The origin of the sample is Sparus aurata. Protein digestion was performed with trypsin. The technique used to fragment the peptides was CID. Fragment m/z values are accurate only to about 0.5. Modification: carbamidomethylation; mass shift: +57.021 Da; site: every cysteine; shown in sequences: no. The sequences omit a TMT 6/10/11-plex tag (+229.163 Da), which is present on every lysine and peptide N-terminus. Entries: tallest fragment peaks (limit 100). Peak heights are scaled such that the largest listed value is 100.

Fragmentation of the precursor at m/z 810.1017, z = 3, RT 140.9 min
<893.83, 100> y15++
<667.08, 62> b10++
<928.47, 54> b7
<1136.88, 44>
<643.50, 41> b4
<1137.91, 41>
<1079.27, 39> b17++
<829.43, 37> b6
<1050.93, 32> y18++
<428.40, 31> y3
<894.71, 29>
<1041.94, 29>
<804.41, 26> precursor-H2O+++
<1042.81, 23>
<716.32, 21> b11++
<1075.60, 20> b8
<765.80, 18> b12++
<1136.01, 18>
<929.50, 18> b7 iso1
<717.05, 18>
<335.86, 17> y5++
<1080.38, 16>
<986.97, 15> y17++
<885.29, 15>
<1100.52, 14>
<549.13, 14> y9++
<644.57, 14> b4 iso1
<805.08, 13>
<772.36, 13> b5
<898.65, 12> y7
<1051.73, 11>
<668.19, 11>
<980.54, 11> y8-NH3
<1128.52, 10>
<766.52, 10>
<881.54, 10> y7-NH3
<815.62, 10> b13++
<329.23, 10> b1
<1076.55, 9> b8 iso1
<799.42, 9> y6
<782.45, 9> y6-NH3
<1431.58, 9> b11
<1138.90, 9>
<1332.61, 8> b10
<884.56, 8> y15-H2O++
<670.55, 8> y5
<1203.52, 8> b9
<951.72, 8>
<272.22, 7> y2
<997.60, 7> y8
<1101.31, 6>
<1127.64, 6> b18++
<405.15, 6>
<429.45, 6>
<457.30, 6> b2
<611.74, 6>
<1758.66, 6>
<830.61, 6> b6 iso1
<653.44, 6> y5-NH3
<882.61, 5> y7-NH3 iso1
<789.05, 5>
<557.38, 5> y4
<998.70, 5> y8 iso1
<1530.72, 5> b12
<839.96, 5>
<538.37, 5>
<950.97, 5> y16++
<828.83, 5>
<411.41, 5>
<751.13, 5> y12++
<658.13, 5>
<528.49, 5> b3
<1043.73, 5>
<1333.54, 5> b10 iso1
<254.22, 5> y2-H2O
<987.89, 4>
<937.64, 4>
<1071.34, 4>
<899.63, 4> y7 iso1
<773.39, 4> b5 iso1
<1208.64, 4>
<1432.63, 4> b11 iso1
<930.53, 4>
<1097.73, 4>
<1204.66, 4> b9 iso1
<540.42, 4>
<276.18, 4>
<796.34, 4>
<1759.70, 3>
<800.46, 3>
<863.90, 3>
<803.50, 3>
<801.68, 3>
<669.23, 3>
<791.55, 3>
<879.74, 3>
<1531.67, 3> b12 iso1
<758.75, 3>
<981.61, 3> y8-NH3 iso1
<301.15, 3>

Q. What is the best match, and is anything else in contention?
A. VQADEGVFQEVVVEIERPR - 0.99

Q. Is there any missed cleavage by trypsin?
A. None.

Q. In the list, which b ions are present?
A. b1, b2, b3, b4, b5, b6, b7, b8, b9, b10, b11, b12, b13, b17 and b18.

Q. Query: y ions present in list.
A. y2, y3, y4, y5, y6, y7, y8, y9, y12, y15, y16, y17 and y18.

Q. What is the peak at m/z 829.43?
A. The signal at m/z 829.43 is annotated b6: the first 6 residues (VQADEG), charge 1+.